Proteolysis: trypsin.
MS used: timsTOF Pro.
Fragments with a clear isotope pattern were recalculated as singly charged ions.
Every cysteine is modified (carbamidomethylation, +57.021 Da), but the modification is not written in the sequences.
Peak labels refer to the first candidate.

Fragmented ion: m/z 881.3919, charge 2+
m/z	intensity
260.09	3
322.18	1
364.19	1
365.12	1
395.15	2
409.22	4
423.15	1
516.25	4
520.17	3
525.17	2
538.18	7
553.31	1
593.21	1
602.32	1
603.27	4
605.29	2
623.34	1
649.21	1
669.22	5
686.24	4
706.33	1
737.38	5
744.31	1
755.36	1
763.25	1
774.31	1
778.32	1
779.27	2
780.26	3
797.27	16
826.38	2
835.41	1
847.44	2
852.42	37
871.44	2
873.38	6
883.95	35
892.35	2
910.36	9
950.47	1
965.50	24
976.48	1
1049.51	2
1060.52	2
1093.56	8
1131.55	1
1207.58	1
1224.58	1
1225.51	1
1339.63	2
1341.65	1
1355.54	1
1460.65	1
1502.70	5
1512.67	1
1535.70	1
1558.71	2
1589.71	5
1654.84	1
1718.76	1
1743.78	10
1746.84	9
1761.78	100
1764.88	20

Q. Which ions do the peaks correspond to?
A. 322.18 is y2; 409.22 is y3; 623.34 is y4; 737.38 is y5; 852.42 is y6; 965.50 is y7; 1093.56 is y8; 1224.58 is y9; 1339.63 is y10; 1502.70 is y11; 1589.71 is y12; 260.09 is b3; 423.15 is b4; 538.18 is b5; 669.22 is b6; 797.27 is b7; 910.36 is b8; 835.41 is y6-NH3; 1207.58 is y9-NH3; 520.17 is b5-H2O; 779.27 is b7-H2O; 780.26 is b7-NH3; 892.35 is b8-H2O; 395.15 is a4; 1761.78 is prec

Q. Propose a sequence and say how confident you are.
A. DGSYDMQIDNK[hydroxyisobutyryl]SFR, 90%

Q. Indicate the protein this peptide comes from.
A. Methylcrotonoyl-CoA carboxylase subunit alpha, mitochondrial (Mccc1, Q99MR8), residues 567 to 580.

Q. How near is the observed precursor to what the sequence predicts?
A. Calculation gives m/z 881.3911, hence an error of +1.0 ppm.

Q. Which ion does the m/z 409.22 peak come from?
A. mz=409.22; ion=y3; description=the last 3 residues (SFR), charge 1+

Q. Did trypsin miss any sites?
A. Missed sites: 0.